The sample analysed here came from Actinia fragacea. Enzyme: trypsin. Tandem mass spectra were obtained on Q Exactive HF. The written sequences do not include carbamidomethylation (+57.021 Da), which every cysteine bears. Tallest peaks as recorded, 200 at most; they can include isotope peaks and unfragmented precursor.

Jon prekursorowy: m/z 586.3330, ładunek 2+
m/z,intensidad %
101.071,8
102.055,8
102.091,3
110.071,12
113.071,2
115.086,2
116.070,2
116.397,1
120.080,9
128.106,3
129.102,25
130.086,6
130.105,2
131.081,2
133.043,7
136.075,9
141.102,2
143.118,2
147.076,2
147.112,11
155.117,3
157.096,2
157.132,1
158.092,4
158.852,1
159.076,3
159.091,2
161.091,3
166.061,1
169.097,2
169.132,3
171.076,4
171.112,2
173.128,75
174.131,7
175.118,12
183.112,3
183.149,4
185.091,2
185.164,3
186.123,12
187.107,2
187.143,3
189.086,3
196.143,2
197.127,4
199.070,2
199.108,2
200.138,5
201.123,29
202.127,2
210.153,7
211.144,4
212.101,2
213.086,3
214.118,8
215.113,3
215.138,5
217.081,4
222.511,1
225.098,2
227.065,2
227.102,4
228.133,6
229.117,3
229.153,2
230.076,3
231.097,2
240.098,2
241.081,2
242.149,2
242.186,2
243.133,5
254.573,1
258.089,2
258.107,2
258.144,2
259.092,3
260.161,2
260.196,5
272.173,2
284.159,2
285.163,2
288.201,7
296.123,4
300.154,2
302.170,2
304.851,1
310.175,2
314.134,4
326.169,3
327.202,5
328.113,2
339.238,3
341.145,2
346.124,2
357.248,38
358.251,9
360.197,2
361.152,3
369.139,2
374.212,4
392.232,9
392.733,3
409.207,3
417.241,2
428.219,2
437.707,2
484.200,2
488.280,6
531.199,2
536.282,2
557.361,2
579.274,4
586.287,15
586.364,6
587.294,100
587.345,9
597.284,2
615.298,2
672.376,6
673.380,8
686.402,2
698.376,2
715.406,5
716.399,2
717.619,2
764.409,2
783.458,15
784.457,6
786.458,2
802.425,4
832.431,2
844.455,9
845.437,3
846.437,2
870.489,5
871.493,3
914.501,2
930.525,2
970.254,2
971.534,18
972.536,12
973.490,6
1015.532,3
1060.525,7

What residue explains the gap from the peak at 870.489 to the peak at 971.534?
That is a gap of 101.045, so it matches threonine (T) (residue mass 101.048).

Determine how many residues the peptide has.
Length: 11 residues.

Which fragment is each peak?
147.112 [y1+]; 260.196 [y2+]; 357.248 [y3+]; 557.361 [y5+]; 686.402 [y6+]; 783.458 [y7+]; 392.232 [y7++]; 870.489 [y8+]; 971.534 [y9+]; 201.123 [b2+]; 302.170 [b3+]; 615.298 [b6+]; 129.102 [y1-H2O+]; 130.086 [y1-NH3+]; 242.186 [y2-H2O+]; 339.238 [y3-H2O+]; 183.112 [b2-H2O+]; 284.159 [b3-H2O+]; 597.284 [b6-H2O+]; 173.128 [a2+]; 296.123 [internal-SPE-H2O]; 314.134 [internal-SPE]; 102.055 [immonium E]; 130.105 [y1-H2O+ iso1]; 174.131 [a2+ iso1]; 202.127 [b2+ iso1]; 358.251 [y3+ iso1]; 392.733 [y7++ iso1]; 784.457 [y7+ iso1]; 871.493 [y8+ iso1]; 972.536 [y9+ iso1]

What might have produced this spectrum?
1. TVTSPESIPLK, high

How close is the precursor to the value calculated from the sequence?
Error in ppm: +1.6 (calculated m/z 586.3321).